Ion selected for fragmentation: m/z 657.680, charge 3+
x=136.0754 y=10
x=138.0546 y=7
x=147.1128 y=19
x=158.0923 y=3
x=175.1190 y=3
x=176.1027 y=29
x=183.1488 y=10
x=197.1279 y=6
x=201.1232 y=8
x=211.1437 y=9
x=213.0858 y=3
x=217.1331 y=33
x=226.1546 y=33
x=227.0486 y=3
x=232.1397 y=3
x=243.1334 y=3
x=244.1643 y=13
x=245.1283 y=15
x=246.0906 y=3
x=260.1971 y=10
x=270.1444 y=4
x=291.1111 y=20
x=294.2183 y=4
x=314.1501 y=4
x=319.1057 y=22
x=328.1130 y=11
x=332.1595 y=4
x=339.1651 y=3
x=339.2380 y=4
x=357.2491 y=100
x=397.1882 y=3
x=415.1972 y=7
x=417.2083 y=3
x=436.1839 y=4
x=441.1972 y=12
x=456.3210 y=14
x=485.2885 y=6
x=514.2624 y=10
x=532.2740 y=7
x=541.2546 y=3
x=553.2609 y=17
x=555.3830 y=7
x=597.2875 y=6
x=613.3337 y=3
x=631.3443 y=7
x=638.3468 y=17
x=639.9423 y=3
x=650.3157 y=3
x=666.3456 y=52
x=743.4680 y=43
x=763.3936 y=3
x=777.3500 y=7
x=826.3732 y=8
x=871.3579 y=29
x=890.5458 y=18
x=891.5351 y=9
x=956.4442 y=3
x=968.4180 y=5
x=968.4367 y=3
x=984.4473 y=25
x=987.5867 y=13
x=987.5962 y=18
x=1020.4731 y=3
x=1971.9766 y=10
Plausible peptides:
  (+57.02)-TC(+57.02)PKPDDLPFSTVVPLK | highly likely, 85%
PTMs: carbamidomethylation on the N-terminus and carbamidomethylation on C2
Matched intensity: 73%
Protein match: Beta-2-glycoprotein 1 (APOH, P02749)
Taxon: Homo sapiens
Residues the ladder does not order: T1-C2, P3-D7, S11-T12
Ion assignments:
y(3)	357.2491
int. PKPDDL	666.3456
y(7)	743.4680
int. PK	226.1546
int. PF-CO	217.1331
b(7)	871.3579
b(8)	984.4473
b(2)	319.1057
a(2)	291.1111
y(1)	147.1128
y(8)	890.5458
int. PKPDD	553.2609
int. PF	245.1283
y(4)	456.3210
y(9)	987.5867
int. PDDL	441.1972
int. PDD	328.1130
int. LP-CO	183.1488
y(2)	260.1971
int. LP	211.1437
int. TV	201.1232
int. PFSTVV	631.3443
int. PFSTV	532.2740
y(5)	555.3830
int. VP	197.1279
y(9)-H2O^2	485.2885
b(7)^2	436.1839
int. PFS-H2O	314.1501
y(3)-H2O	339.2380
int. PFS	332.1595
int. PD	213.0858
b(9)^2	541.2546
a(8)	956.4442

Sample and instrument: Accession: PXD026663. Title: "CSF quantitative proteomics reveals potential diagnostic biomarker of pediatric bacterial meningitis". Taxonomy: Homo sapiens. Enzymatic digestion was performed using trypsin. MS used: Q Exactive. Multiply charged fragments may be listed at their singly charged m/z, since the data were charge-deconvoluted.